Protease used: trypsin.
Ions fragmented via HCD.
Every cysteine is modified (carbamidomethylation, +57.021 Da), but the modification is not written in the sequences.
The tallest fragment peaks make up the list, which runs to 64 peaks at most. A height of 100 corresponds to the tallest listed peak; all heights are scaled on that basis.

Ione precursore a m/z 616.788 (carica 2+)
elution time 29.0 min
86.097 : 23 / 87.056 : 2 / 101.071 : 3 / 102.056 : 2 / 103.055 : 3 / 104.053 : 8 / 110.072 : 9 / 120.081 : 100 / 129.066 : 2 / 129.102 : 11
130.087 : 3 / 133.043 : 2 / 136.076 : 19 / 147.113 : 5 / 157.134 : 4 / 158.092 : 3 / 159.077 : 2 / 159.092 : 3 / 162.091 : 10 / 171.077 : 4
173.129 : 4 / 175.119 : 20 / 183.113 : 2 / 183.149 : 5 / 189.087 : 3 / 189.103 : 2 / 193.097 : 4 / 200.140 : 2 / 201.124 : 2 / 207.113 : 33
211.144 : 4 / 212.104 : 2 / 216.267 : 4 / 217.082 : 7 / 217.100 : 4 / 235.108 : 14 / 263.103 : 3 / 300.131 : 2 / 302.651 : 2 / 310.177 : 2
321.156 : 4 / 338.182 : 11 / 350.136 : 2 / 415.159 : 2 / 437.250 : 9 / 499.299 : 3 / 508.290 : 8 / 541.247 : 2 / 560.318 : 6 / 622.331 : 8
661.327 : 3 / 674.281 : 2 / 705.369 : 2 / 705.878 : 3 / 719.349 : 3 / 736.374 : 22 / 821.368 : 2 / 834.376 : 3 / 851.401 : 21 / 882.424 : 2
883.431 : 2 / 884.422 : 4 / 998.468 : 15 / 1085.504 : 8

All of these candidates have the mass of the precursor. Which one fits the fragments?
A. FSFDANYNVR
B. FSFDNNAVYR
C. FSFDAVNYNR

Answer: B

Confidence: confident, 99%
Matched peaks: {"Imm-N": 87.06, "Imm-F": 120.08, "Imm-Y": 136.08, "y1-NH3": 158.09, "y1": 175.12, "a2": 207.11, "b2-H2O": 217.10, "b2": 235.11, "internal FD": 263.10, "internal NNA": 300.13, "y2-NH3": 321.16, "y2": 338.18, "internal SFD": 350.14, "internal DNNA": 415.16, "y3": 437.25, "y4": 508.29, "y5": 622.33, "y6-NH3": 719.35, "y6": 736.37, "y7-NH3": 834.38, "y7": 851.40, "y8": 998.47, "y9": 1085.50}